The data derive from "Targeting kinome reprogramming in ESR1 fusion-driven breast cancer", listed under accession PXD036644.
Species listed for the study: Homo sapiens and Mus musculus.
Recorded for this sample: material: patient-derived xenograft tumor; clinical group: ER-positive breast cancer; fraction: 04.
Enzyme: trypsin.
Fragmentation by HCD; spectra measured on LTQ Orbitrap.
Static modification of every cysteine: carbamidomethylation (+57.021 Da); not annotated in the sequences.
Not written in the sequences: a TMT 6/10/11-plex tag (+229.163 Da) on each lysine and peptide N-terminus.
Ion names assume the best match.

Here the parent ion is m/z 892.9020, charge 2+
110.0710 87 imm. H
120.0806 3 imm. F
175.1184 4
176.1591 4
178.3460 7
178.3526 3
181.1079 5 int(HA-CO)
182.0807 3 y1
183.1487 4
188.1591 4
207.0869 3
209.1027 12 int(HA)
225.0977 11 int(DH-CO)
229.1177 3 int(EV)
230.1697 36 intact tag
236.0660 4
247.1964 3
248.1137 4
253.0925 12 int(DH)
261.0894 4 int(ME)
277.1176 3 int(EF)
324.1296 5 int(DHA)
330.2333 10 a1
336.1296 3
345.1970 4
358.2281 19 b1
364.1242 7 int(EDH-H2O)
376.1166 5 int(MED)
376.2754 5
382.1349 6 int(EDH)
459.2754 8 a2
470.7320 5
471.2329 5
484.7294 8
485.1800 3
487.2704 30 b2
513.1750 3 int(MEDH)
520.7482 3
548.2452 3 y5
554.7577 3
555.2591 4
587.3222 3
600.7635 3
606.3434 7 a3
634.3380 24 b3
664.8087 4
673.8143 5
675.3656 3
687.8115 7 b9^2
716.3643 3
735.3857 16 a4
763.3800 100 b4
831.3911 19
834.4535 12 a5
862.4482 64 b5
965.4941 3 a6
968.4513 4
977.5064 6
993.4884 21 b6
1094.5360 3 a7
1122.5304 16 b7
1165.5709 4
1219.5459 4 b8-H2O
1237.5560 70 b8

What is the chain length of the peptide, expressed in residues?
Residues: 13.

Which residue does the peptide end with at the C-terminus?
That is tyrosine (Y).

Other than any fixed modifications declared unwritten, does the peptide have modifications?
No, there is none to report.

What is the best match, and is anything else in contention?
- QEFEVMEDHAGTY, probability 0.99

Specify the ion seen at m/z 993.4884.
mz=993.4884; ion=b6; description=the first 6 residues (QEFEVM), charge 1+